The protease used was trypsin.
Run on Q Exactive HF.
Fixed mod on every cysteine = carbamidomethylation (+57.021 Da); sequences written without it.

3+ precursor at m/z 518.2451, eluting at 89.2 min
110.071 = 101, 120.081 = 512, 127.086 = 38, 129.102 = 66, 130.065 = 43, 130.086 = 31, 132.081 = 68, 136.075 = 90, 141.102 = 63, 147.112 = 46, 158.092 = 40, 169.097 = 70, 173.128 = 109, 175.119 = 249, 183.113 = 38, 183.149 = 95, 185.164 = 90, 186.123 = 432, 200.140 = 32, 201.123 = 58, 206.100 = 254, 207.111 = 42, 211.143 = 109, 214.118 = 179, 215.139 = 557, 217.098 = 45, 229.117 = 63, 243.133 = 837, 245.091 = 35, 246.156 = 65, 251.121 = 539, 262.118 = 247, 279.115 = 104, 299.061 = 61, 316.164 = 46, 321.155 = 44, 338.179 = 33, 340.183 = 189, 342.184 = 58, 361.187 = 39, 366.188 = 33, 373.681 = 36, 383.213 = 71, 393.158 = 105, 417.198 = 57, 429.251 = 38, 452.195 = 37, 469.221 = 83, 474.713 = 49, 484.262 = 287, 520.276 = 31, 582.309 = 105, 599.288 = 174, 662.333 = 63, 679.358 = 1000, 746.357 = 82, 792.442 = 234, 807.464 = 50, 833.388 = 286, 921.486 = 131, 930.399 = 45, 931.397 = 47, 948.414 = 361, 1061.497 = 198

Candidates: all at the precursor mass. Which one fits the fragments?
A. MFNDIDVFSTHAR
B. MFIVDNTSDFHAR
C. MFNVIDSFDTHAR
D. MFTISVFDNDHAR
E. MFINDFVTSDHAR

Candidate C, MFNVIDSFDTHAR. Matched fragment ions of the b and y series: 6 for A, 6 for B, 14 for C, 5 for D and 4 for E.

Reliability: 0.99
Fragment matches:
mz,ion
110.071,imm(H)
120.081,imm(F)
158.092,y1-17
175.119,y1
246.156,y2
251.121,a2
279.115,b2
361.187,internal-FNV
366.188,y3-17
373.681,y6^2
383.213,y3
393.158,b3
417.198,y7^2
474.713,y8^2
484.262,y4
599.288,y5
746.357,y6
833.388,y7
930.399,y8-18
931.397,y8-17
948.414,y8
1061.497,y9